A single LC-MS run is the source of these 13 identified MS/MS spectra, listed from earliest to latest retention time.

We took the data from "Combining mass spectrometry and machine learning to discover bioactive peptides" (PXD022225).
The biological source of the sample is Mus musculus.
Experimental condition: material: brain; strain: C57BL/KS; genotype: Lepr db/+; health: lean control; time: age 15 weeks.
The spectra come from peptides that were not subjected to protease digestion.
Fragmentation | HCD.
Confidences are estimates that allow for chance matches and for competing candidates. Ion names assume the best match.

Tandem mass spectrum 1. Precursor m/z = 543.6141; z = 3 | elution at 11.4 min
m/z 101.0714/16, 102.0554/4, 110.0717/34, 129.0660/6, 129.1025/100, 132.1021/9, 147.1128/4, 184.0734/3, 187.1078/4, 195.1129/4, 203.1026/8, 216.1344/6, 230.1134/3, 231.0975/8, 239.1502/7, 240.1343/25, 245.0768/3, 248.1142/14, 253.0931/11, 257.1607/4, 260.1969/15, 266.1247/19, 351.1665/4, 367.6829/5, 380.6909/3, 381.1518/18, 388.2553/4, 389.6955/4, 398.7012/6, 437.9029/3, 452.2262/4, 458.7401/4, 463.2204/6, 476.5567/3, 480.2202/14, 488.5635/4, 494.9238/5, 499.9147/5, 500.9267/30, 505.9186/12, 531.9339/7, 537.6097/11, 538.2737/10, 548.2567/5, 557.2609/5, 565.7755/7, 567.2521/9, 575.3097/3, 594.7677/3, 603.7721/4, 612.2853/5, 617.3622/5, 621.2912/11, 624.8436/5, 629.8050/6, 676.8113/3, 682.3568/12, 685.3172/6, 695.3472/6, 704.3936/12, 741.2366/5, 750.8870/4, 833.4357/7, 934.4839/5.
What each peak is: 101.0714 a2 | 102.0554 E immonium | 110.0717 H immonium | 129.0660 b2 | 132.1021 y1 | 187.1078 int(VS) | 203.1026 int(TE-28) | 216.1344 int(SK) | 230.1134 int(TQ) | 231.0975 int(TE) | 248.1142 b3-18 | 253.0931 int(HD) | 257.1607 int(QK) | 260.1969 y2 | 266.1247 b3 | 381.1518 b4 | 388.2553 y3 | 389.6955 b8-18^2 | 398.7012 b8^2 | 452.2262 a5 | 458.7401 y8-18^2 | 463.2204 b9^2 | 480.2202 b5 | 500.9267 y13^3 | 537.6097 precursor-18^3 | 548.2567 b11-18^2 | 557.2609 b11^2 | 567.2521 b6 | 575.3097 y10^2 | 612.2853 b12-18^2 | 617.3622 y5 | 621.2912 b12^2 | 624.8436 y11^2 | 676.8113 b13-17^2 | 682.3568 y12^2 | 685.3172 b13^2 | 695.3472 b7 | 704.3936 y6 | 750.8870 y13^2 | 833.4357 y7 | 934.4839 y8
Matches:
- GAHDVSKTESTQQKI, probability 99%
Cleavages seen: 13 of 14 | Taxon: Mus musculus

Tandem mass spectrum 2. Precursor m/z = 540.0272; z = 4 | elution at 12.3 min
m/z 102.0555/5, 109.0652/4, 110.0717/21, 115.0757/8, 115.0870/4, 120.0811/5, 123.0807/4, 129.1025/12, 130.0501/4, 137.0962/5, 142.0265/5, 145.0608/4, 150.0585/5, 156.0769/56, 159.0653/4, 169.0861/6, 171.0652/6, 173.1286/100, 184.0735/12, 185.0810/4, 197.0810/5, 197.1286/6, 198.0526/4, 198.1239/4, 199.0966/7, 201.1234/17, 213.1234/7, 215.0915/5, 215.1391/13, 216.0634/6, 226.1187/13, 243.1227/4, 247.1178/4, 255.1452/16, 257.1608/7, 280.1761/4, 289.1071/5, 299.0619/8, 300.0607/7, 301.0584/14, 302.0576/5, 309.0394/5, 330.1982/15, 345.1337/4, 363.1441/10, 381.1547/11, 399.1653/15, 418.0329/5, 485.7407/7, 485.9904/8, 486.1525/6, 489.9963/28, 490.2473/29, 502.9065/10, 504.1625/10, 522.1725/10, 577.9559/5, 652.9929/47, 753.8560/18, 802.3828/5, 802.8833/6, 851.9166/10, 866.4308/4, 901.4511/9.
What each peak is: 102.0555 E immonium | 110.0717 H immonium | 156.0769 y1 | 173.1286 a2 | 201.1234 b2 | 255.1452 y2 | 489.9963 y17^4 | 490.2473 y17^4 iso1 | 577.9559 y15^3 | 652.9929 y17^3 | 802.3828 y14^2 | 802.8833 y14^2 iso1 | 866.4308 y15^2
Matches:
- SLPQKSQHGRTQDENPVVH, probability 90%
Cleavages seen: 5 of 18 | Taxon: Mus musculus

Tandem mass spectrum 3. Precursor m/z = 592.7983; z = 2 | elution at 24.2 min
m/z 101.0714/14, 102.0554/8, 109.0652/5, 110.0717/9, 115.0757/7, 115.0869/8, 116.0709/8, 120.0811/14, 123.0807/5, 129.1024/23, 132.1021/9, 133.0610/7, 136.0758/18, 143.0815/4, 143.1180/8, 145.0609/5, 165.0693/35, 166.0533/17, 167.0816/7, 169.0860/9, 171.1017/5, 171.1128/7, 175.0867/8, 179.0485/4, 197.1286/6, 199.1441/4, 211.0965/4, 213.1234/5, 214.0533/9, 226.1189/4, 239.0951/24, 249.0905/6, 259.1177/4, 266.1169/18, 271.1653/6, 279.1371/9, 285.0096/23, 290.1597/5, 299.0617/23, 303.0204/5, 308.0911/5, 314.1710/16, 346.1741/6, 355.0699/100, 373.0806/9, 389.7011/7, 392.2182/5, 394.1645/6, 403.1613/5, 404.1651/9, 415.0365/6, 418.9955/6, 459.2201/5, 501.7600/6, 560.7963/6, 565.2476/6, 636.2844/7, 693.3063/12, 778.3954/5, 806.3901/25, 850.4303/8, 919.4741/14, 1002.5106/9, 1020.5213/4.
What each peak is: 101.0714 y1-64 | 110.0717 H immonium | 165.0693 y1 | 266.1169 y2 | 501.7600 b11-18^2 | 560.7963 precursor-64^2 | 565.2476 b6 | 636.2844 b7 | 693.3063 b8 | 778.3954 a9 | 806.3901 b9 | 919.4741 b10 | 1002.5106 b11-18 | 1020.5213 b11
Matches:
- ANGNHAAGILTM(ox)-(amid), probability 99%
Cleavages seen: 6 of 11 | Taxon: Mus musculus

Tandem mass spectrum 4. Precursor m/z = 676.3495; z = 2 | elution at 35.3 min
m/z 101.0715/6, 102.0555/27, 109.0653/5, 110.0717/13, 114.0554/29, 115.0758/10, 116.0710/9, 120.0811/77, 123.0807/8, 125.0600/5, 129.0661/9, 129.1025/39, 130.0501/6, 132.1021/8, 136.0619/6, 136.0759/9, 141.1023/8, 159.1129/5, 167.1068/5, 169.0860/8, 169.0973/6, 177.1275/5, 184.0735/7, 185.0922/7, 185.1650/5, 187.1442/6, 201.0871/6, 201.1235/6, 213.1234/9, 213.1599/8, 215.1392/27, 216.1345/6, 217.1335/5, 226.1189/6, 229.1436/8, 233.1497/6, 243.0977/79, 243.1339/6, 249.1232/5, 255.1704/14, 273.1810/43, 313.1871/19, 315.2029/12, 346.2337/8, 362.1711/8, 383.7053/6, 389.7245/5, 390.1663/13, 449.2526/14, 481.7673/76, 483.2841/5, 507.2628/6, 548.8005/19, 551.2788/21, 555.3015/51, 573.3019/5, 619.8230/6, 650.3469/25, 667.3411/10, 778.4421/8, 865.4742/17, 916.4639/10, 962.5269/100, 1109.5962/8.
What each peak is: 102.0555 E immonium | 114.0554 b1 | 120.0811 F immonium | 185.0922 int(PS) | 216.1345 int(SK) | 243.0977 b2 | 313.1871 int(PSK) | 315.2029 int(SKV) | 362.1711 a3 | 389.7245 y7^2 | 390.1663 b3 | 481.7673 y9^2 | 551.2788 y5 | 555.3015 y10^2 | 573.3019 b10^2 | 619.8230 y11^2 | 650.3469 y6 | 667.3411 precursor-18^2 | 778.4421 y7 | 865.4742 y8 | 962.5269 y9 | 1109.5962 y10
Matches:
- (ac)-AEFPSKVSTRTS, probability 99%
Cleavages seen: 8 of 11 | Taxon: Mus musculus

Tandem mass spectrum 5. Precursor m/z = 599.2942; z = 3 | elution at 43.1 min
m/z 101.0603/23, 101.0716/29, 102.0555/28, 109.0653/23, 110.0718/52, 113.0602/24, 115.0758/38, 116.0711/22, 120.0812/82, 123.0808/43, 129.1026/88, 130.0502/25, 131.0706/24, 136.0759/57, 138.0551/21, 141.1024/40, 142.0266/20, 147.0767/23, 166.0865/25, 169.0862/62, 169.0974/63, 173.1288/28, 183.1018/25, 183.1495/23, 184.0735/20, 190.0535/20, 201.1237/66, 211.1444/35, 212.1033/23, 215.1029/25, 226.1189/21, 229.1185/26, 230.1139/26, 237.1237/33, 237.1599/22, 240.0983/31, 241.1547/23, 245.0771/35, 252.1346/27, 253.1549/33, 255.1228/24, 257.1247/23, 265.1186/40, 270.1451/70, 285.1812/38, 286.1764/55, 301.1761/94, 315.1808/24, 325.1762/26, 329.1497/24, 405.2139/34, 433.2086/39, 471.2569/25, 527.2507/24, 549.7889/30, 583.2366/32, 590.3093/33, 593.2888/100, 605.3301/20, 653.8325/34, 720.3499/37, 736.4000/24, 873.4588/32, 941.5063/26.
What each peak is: 101.0716 a1 | 102.0555 E immonium | 110.0718 H immonium | 136.0759 Y immonium | 230.1139 a2 | 240.0983 b2-18 | 549.7889 y9^2 | 583.2366 b5-18 | 593.2888 precursor-18^3 | 653.8325 y11-18^2 | 720.3499 y12^2 | 736.4000 y6 | 873.4588 y7
Matches:
- QEVDEPPQHALRVDY, probability 90%
Cleavages seen: 4 of 14 | Taxon: Mus musculus

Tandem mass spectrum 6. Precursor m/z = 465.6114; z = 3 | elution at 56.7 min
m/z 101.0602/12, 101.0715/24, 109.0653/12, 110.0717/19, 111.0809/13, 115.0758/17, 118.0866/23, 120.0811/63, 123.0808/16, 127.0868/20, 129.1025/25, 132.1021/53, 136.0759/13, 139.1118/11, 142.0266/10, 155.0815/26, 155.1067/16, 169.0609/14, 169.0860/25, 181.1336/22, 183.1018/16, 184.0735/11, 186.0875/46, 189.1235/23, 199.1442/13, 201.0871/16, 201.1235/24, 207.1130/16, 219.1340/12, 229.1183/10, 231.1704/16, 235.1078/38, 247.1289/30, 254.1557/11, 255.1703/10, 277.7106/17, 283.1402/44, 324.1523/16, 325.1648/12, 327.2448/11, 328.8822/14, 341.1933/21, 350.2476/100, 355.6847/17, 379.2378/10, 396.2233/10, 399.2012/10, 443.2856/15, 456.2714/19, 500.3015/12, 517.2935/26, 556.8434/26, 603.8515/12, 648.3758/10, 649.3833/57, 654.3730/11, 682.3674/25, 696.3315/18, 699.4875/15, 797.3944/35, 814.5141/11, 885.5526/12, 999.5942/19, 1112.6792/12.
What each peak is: 101.0715 Q immonium | 118.0866 y1 | 127.0868 a2 | 155.0815 b2 | 189.1235 y2 | 283.1402 b3 | 350.2476 y6^2 | 396.2233 b4 | 500.3015 y9^2 | 556.8434 y10^2 | 603.8515 b11^2 | 649.3833 y12^2 | 696.3315 b7 | 699.4875 y6 | 814.5141 y7 | 885.5526 y8 | 999.5942 y9 | 1112.6792 y10
Matches:
- PGQLNADLRKLAV, probability 99%
Cleavages seen: 9 of 12

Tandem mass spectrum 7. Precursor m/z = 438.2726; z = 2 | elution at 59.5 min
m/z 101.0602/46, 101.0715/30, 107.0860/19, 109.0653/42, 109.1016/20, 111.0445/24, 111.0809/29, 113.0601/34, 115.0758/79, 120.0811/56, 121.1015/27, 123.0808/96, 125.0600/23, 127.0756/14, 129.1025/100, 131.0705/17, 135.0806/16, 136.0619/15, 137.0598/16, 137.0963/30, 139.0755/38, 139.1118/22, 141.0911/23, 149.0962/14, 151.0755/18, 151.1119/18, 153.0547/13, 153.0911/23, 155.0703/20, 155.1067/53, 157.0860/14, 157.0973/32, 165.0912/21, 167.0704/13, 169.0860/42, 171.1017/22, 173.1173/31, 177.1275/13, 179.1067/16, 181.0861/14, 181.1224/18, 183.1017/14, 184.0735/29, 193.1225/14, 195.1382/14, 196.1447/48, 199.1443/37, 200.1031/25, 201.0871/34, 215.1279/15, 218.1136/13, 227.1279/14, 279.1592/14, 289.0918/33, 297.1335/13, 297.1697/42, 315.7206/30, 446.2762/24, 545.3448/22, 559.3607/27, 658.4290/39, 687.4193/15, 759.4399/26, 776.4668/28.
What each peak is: 101.0715 Q immonium | 120.0811 F immonium | 129.1025 a2 | 157.0973 b2 | 200.1031 y2-18 | 201.0871 y2-17 | 218.1136 y2 | 545.3448 b5 | 658.4290 b6 | 759.4399 y7-17 | 776.4668 y7
Matches:
- VGLKFLQA, probability 95%
Cleavages seen: 4 of 7

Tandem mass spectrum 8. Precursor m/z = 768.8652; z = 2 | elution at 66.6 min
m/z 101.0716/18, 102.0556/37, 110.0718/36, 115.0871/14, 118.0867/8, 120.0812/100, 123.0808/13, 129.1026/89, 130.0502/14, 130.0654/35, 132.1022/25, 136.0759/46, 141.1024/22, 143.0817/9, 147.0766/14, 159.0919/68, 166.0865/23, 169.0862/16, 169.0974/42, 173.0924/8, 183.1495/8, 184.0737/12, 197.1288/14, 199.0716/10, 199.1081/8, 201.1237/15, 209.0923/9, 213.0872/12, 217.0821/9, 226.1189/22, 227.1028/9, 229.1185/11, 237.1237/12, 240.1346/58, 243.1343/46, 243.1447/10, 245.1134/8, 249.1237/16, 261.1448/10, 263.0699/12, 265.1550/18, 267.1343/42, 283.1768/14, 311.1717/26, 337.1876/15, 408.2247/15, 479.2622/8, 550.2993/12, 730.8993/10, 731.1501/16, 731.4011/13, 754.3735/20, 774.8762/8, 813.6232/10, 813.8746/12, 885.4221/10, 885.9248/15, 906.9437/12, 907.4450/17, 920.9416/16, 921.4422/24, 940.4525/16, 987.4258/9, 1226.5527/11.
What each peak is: 101.0716 Q immonium | 115.0871 a2 | 120.0812 F immonium | 143.0817 b2 | 166.0865 y1 | 226.1189 int(AGP) | 240.1346 b3 | 249.1237 y2-18 | 267.1343 y2 | 283.1768 a4 | 311.1717 b4 | 337.1876 int(APAP) | 408.2247 b5 | 479.2622 b6 | 550.2993 b7 | 987.4258 y9 | 1226.5527 y12
Matches:
- AAPAPAAGPGQM(ox)SFTF, probability 99%
Cleavages seen: 8 of 15 | Taxon: Mus musculus

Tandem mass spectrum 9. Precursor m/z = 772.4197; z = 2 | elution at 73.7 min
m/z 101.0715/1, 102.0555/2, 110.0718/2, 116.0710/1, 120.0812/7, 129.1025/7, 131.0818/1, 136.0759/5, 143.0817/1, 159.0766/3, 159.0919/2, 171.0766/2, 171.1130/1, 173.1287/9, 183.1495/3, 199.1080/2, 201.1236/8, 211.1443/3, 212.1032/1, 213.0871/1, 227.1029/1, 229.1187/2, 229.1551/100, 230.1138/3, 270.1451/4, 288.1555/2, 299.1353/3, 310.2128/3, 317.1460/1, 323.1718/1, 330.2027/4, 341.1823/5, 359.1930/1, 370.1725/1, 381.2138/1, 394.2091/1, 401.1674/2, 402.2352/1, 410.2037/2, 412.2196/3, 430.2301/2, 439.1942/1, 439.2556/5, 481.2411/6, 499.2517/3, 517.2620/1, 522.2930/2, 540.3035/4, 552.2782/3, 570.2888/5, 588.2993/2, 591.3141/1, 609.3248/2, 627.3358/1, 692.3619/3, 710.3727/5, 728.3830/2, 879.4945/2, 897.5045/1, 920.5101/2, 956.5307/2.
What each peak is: 102.0555 E immonium | 131.0818 int(SA-28) | 143.0817 int(AA) | 159.0766 int(SA) | 171.1130 int(TP-28) | 173.1287 a2 | 199.1080 int(TP) | 201.1236 b2 | 211.1443 y2-18 | 212.1032 int(SAA-18) | 229.1187 int(VE) | 229.1551 y2 | 230.1138 int(SAA) | 270.1451 b3-18 | 288.1555 b3 | 310.2128 int(PLV) | 317.1460 int(SAAS) | 330.2027 y3 | 341.1823 b4-18 | 359.1930 b4 | 402.2352 a5 | 412.2196 b5-18 | 430.2301 b5 | 439.2556 int(PLVE) | 499.2517 b6-18 | 517.2620 b6 | 540.3035 int(PLVET) | 570.2888 b7-18 | 588.2993 b7 | 627.3358 int(PLVETS) | 728.3830 y7-18 | 879.4945 b10-18 | 897.5045 b10 | 956.5307 y9
Matches:
- SLSAASAPLVETSTPL, probability 99%
Cleavages seen: 9 of 15 | Taxon: Mus musculus

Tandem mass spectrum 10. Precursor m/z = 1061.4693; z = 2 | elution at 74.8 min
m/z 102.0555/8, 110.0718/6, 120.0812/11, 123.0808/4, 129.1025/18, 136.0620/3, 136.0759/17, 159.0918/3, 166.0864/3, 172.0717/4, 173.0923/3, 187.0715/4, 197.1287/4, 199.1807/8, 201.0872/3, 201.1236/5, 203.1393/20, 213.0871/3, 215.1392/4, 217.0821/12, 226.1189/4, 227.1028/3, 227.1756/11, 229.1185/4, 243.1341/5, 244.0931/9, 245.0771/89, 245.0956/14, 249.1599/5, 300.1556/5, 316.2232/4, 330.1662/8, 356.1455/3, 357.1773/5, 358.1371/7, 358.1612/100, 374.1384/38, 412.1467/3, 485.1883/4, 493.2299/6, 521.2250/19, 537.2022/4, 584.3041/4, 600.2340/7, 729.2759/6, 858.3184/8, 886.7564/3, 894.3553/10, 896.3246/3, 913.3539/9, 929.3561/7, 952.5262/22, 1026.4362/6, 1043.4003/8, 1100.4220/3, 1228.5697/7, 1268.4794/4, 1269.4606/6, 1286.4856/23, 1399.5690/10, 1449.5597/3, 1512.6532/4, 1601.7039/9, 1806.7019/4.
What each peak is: 102.0555 E immonium | 136.0759 Y immonium | 172.0717 int(NG) | 173.0923 int(EA-28) | 187.0715 int(GE) | 199.1807 int(IL-28) | 201.0872 int(EA) | 203.1393 y2 | 215.1392 int(EL-28) | 217.0821 a2 | 227.1028 int(EP) | 227.1756 int(IL) | 243.1341 int(EL) | 244.0931 int(GGE) | 245.0771 b2 | 245.0956 int(PM(ox)) | 300.1556 int(GEI) | 316.2232 y3 | 330.1662 a3 | 356.1455 int(EPE) | 357.1773 int(GGEI) | 358.1371 int(NGGE) | 358.1612 b3 | 374.1384 int(PM(ox)E) | 485.1883 int(EPEE) | 493.2299 a4 | 521.2250 b4 | 537.2022 int(YPM(ox)E) | 600.2340 int(PM(ox)EPE) | 729.2759 int(PM(ox)EPEE) | 894.3553 b7 | 1228.5697 y12 | 1601.7039 y15 | 1806.7019 b16
Matches:
- DELYPM(ox)EPEEEANGGEILA, probability 90%
Cleavages seen: 6 of 18 | Taxon: Mus musculus

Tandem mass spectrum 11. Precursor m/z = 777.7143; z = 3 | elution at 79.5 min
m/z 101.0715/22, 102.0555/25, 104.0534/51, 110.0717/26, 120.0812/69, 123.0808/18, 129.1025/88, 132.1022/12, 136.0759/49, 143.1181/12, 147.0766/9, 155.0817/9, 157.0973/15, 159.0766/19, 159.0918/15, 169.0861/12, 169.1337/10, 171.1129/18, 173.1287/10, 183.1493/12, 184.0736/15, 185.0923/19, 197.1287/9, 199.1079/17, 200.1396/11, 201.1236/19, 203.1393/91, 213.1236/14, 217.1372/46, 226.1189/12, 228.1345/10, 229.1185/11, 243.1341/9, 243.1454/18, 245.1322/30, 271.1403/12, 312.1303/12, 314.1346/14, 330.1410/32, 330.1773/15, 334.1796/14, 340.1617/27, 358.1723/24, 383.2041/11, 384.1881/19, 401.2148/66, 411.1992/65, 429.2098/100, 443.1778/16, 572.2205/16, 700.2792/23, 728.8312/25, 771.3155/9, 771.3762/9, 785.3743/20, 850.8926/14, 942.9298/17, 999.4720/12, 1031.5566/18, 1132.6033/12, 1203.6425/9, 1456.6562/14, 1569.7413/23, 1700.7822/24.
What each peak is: 101.0715 Q immonium | 102.0555 E immonium | 104.0534 M immonium | 159.0766 b2 | 203.1393 y2 | 271.1403 int(GGGV) | 312.1303 b5-18 | 314.1346 int(PTD) | 330.1410 b5 | 334.1796 y3 | 358.1723 int(QATG) | 401.2148 a6 | 411.1992 b6-18 | 429.2098 b6 | 443.1778 int(PTDE) | 572.2205 int(PTDEE) | 700.2792 int(PTDEEQ) | 942.9298 b19^2 | 999.4720 b20^2 | 1031.5566 y9 | 1132.6033 y10 | 1203.6425 y11
Matches:
- ASGGGVPTDEEQATGLEREIMIA, probability 90%
Cleavages seen: 9 of 22

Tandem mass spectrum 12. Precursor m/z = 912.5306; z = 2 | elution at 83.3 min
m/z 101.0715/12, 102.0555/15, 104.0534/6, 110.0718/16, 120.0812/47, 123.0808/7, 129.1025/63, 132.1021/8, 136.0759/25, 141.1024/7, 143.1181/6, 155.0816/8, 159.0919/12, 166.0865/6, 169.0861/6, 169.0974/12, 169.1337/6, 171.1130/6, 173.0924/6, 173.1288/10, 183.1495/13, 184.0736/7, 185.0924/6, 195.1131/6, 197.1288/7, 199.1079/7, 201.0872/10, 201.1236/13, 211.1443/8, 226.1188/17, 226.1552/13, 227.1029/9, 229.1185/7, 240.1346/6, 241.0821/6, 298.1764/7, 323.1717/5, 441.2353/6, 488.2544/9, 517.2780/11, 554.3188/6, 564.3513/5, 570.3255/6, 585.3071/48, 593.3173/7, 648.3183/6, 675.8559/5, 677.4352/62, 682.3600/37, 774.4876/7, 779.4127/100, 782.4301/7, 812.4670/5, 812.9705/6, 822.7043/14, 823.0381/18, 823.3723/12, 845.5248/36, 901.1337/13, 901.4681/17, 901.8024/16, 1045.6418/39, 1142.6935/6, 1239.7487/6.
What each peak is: 101.0715 Q immonium | 104.0534 M immonium | 132.1021 y1 | 173.1288 a2 | 201.1236 b2 | 226.1188 int(GPA) | 298.1764 b3 | 323.1717 int(PPQ) | 488.2544 y4 | 517.2780 int(PPPPQ) | 564.3513 int(PKGPAL) | 585.3071 y5 | 648.3183 int(PPPPQM) | 682.3600 y6 | 779.4127 y7 | 812.4670 y16^2 | 812.9705 y16^2 iso1 | 1045.6418 b11 | 1142.6935 b12 | 1239.7487 b13
Matches:
- SLPAPKGPALLPPPPQML, probability 90%
Cleavages seen: 7 of 17 | Taxon: Mus musculus

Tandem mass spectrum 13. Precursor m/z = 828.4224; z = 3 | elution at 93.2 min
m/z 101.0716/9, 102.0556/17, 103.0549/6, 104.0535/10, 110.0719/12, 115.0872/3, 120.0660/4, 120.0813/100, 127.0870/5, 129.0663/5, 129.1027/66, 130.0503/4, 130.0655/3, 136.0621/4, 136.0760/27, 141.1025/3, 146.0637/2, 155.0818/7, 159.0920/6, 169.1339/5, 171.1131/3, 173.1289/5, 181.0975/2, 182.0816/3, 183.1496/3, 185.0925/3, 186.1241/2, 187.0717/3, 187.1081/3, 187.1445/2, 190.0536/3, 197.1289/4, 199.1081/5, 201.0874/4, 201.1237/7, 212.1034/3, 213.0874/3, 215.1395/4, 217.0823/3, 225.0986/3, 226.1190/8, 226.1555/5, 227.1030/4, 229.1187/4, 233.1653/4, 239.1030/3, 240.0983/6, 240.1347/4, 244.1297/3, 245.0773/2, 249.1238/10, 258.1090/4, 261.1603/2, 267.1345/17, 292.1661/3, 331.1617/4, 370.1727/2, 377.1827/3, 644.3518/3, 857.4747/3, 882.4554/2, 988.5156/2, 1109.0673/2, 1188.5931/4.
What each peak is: 101.0716 int(GA-28) | 102.0556 y1-18 | 104.0535 M immonium | 120.0660 y1 | 120.0813 F immonium | 127.0870 int(GP-28) | 129.0663 int(GA) | 136.0760 Y immonium | 155.0818 int(GP) | 169.1339 int(PV-28) | 187.0717 int(EG) | 187.1081 b2 | 197.1289 int(PV) | 201.0874 int(AE) | 201.1237 int(VE-28) | 229.1187 int(VE) | 240.0983 int(EGA-18) | 249.1238 y2-18 | 258.1090 int(EGA) | 267.1345 y2 | 292.1661 int(YK) | 370.1727 b4-18 | 377.1827 y4-18 | 857.4747 b8 | 882.4554 b16^2 | 988.5156 b9 | 1109.0673 b21^2 | 1188.5931 b11
Matches:
- VSNSVKEIMAEIYKNGPVEGAFT, probability 90%
Cleavages seen: 7 of 22 | Taxon: Mus musculus